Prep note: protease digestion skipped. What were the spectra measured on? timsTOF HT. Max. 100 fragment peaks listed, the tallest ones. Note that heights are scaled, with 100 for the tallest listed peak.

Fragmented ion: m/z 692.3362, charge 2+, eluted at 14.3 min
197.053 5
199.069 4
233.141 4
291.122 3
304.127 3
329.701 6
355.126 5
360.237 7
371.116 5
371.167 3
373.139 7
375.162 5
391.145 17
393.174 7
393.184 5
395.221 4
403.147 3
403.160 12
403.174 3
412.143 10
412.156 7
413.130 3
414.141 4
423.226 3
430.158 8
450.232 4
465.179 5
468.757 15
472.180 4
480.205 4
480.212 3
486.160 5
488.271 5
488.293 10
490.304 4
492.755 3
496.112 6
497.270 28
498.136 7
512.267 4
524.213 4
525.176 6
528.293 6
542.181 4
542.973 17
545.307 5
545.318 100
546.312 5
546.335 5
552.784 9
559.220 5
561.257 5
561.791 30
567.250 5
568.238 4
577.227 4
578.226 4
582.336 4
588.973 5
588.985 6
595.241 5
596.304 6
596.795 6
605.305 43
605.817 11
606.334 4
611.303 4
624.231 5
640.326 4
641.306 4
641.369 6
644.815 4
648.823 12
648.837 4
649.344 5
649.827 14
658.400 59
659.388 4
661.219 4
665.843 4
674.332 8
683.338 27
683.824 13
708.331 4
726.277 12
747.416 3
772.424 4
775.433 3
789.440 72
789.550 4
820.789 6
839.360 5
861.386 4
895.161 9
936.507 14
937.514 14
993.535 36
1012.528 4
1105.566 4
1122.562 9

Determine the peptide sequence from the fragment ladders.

A precursor at m/z 692.3362 with charge 2+ means a neutral mass of 1382.658 Da.

y series (read from the C-terminus; start 19.018, water plus a proton):
y 360.237: +341.219 = a stretch of undetermined residues
y 488.293: +128.056 = Q
y 545.318: +57.025 = G
y 658.400: +113.082 = L/I
y 789.440: +131.040 = M
y 936.507: +147.067 = F
y 993.535: +57.028 = G
y 1122.562: +129.027 = E
From the end of the y ladder to the whole peptide (MH+): 261.10 = possibly F + N (order not shown)

The b-ion series, read from the N-terminus, with a start of 1.007 (one proton):
b 391.145: +390.138 = a stretch of undetermined residues
b 595.241: +204.096 = possibly F + G (order not shown)
b 726.277: +131.036 = M
b 839.360: +113.083 = L/I

Combined: [gap 261.10]EGFMLGQ[gap 341.219]. These steps give only the mass of each gap. Each L may be isoleucine.

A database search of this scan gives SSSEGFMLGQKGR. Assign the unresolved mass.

SSS accounts for the 261.10 gap (calc. 261.096).
KGR accounts for the 341.219 gap (calc. 341.218).
Total: 1382.661 Da calculated, 1382.658 Da from the precursor.

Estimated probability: 99%
Ions assigned: y6^2 329.701 | y3 360.237 | b4-18 373.139 | b4 391.145 | y7^2 395.221 | b5-18 430.158 | internal-EGFM 465.179 | y8^2 468.757 | y4 488.293 | y9^2 497.270 | y5-17 528.293 | y5 545.318 | y10-18^2 552.784 | y10^2 561.791 | b6-18 577.227 | b6 595.241 | y11-18^2 596.304 | y11-17^2 596.795 | y11^2 605.305 | y6-17 641.369 | y12^2 648.823 | y6 658.400 | prec-18^2 683.338 | prec-17^2 683.824 | b7 726.277 | y7 789.440 | b8 839.360 | y8 936.507 | y8 M+1 937.514 | y9 993.535 | y10 1122.562